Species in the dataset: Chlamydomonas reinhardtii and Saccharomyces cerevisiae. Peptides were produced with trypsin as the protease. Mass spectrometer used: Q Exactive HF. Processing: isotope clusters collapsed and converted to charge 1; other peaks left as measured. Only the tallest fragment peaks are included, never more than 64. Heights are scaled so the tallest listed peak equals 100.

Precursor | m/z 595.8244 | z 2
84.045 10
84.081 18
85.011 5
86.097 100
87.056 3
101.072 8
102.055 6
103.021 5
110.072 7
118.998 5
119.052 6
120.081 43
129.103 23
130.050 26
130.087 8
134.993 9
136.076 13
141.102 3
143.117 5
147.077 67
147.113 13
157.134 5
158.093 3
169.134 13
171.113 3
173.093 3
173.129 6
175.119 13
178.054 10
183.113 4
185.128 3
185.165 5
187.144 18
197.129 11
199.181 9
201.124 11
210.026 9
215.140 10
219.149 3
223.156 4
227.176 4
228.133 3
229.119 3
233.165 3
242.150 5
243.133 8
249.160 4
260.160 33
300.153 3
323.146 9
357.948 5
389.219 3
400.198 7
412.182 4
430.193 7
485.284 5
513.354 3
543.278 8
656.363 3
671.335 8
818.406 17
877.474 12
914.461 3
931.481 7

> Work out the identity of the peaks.
imm. E-H2O 84.05
imm. K-NH3 84.08
imm. L/I 86.10
imm. Q 101.07
imm. E 102.06
imm. F 120.08
y1-NH3 130.05
y1 147.08
internal-LL-CO 199.18
internal-LL 227.18
y2-H2O 242.15
y2-NH3 243.13
y2 260.16
internal-IQF 389.22
b4-H2O 412.18
b4 430.19
b5 543.28
b6 671.34
b7 818.41
b8-NH3 914.46
b8 931.48

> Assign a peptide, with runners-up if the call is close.
* DGKEIQFLLQ 0.99

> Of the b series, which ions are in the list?
b4, b5, b6, b7 and b8.

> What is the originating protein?
GMP synthase [glutamine-hydrolyzing] (GUA1, P38625, Saccharomyces cerevisiae), residues 326 to 335.

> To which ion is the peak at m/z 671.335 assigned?
That peak, m/z 671.335, is b6: the first 6 residues (DGKEIQ), charge 1+.